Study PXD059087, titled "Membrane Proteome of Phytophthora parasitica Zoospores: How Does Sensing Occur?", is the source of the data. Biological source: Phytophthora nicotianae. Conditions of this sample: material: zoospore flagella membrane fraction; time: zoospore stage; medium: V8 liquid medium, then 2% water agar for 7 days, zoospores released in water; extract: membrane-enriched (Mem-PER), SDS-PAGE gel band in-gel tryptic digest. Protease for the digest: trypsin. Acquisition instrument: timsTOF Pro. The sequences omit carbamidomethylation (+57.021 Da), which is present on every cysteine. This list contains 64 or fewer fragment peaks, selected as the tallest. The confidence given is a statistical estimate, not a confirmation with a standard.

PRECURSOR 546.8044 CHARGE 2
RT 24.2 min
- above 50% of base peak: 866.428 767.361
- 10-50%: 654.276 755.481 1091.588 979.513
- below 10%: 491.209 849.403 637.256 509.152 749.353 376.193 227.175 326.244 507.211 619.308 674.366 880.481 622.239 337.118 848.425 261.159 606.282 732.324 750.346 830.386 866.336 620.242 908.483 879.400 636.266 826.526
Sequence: LIVLYDDNK - almost certain
Calculated mass: 1091.5863 Da | Mass error: +7.3 ppm | Matched intensity: 81% | Order not fixed by the main ion series: N8-K9
Peak identities: 227.175 -> b2; 261.159 -> y2; 326.244 -> b3; 491.209 -> y4; 507.211 -> internal-LYDD; 636.266 -> y5-H2O; 637.256 -> y5-NH3; 654.276 -> y5; 749.353 -> y6-H2O; 767.361 -> y6; 848.425 -> y7-H2O; 849.403 -> y7-NH3; 866.428 -> y7; 979.513 -> y8